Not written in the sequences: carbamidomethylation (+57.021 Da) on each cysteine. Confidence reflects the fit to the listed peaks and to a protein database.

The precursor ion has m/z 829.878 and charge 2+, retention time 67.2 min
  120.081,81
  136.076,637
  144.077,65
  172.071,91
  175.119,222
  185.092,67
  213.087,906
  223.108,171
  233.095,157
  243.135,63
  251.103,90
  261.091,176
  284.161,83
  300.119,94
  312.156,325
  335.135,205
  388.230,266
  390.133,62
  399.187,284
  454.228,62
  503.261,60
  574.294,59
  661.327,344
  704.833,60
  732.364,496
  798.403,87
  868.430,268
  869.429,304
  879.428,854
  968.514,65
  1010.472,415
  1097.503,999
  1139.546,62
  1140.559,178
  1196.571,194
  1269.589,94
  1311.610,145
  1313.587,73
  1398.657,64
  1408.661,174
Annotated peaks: [(1097.503, "y10"), (213.087, "internal PD"), (879.428, "y8"), (136.076, "imm. Y"), (732.364, "y7"), (1010.472, "y9"), (661.327, "y6"), (312.156, "internal PDV"), (399.187, "internal SPDV"), (388.230, "y3"), (175.119, "y1"), (1196.571, "y11"), (1408.661, "y13"), (223.108, "a2"), (1311.610, "y12"), (300.119, "internal SPD"), (251.103, "b2"), (120.081, "imm. F"), (185.092, "internal SP"), (704.833, "y13++"), (503.261, "y4"), (574.294, "y5")]
Suggested sequence: YSPDVSMFASADVNR (confidence 99%)
Modified residues: none
Molecular formula: C71H107N19O25S
Cleavages seen: 12 of 14
Protein match: Uncharacterized protein (A0A3Q7FW21)
Species: Solanum lycopersicum
Precursor neutral mass: 1657.741 Da
Order not shown by the fragments: Y1-S2, V13-N14

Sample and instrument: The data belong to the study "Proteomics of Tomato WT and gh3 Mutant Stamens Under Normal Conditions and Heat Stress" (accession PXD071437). The sample is from Solanum lycopersicum. The protease used was trypsin. The instrument used was Q Exactive.